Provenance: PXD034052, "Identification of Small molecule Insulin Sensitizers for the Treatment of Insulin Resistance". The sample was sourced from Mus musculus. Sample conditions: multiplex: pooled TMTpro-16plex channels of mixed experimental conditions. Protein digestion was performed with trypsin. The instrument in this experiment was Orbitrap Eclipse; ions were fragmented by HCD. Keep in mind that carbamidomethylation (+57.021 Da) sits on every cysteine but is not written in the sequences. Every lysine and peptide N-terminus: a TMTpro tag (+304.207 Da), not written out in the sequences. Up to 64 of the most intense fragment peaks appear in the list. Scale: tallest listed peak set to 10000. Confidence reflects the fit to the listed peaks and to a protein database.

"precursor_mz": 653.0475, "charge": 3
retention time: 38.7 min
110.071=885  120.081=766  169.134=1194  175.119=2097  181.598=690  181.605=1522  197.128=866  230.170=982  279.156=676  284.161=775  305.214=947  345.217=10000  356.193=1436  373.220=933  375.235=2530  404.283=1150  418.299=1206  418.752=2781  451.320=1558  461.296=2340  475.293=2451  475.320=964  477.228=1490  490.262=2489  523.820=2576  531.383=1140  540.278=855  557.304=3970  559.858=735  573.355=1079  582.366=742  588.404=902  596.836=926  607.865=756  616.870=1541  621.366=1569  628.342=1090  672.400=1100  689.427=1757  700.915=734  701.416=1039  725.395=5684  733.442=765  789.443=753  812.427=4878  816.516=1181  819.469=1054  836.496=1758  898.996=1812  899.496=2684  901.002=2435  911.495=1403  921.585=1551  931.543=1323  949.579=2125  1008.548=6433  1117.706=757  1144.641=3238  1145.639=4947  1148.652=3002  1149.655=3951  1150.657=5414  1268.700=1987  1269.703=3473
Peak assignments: y1 (175.119), y3 (373.220), y5 (557.304), y5++ (279.156), y6 (628.342), y7 (725.395), y8 (812.427), y9 (911.495), y10 (1008.548), y12 (1268.700), b3 (689.427), b3++ (345.217), b4 (836.496), b4++ (418.752), b5 (949.579), b5++ (475.293), b6++ (523.820), b7++ (573.355), b8++ (616.870), b10++ (700.915), y3-NH3 (356.193), y5-NH3 (540.278), b3-NH3 (672.400), b4-NH3 (819.469), b8-H2O++ (607.865), a5 (921.585), int PV-CO (169.134), int PV (197.128), int PVS (284.161), immonium F (120.081), tag ion (305.214), b10++ isotope (701.416)
Ranked matches:
1. RIDFIPVSPAPSPTR (very high, 99%)
Modifications: only the fixed ones
Calculated mass: 1956.1117 Da
Intensity explained: 53%
Bonds covered: 10 of 14
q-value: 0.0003
Source protein: P2R1A-PPP2R2A-interacting phosphatase regulator 1 (Pabir1, Q9DB52)
Observed mass: 1956.121 Da
Order not shown by the fragments: R1-D3, P11-S12, P13-T14